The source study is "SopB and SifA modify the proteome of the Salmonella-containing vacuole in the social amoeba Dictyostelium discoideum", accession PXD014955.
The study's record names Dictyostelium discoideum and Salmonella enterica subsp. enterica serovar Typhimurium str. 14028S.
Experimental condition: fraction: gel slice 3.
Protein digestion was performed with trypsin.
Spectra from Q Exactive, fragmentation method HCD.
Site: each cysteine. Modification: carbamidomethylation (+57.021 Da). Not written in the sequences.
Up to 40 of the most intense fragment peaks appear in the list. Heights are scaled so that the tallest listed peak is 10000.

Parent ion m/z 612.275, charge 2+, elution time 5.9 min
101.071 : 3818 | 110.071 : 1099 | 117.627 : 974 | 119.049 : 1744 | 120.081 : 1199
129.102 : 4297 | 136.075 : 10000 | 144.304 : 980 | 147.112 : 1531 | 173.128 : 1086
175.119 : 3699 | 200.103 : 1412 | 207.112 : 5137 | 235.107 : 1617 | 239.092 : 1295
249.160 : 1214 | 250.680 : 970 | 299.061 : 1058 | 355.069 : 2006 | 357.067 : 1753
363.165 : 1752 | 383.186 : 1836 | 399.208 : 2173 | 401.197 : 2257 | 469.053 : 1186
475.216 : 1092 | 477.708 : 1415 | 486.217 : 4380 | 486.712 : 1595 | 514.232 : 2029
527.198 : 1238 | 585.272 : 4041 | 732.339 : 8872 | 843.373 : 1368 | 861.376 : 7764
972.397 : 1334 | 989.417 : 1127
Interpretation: YAQEFADSHR
Confidence: secure, 99%
PTMs: none
Elemental formula: C53H74N16O18
Calculated monoisotopic mass: 1222.5367 Da
Intensity explained: 67%
Backbone bonds with an ion: 7 of 9
From protein: Uncharacterized protein (DDB_G0291175, Q54F09)
Protein positions: 55-64
Protein's organism: Dictyostelium discoideum
Explained peaks: y1 +R at 175.12, y3 +SH at 399.21, y4 +D at 514.23, y5 +A at 585.27, y6 +F at 732.34, y7 +E at 861.38, b2 +YA at 235.11, b3 +Q at 363.17, y7-H2O at 843.37, y8-H2O 2+ at 486.22, y8-NH3 2+ at 486.71, a2 at 207.11, internal-AQ at 200.10, imm(Q) at 101.07, imm(H) at 110.07, imm(F) at 120.08, imm(Y) at 136.08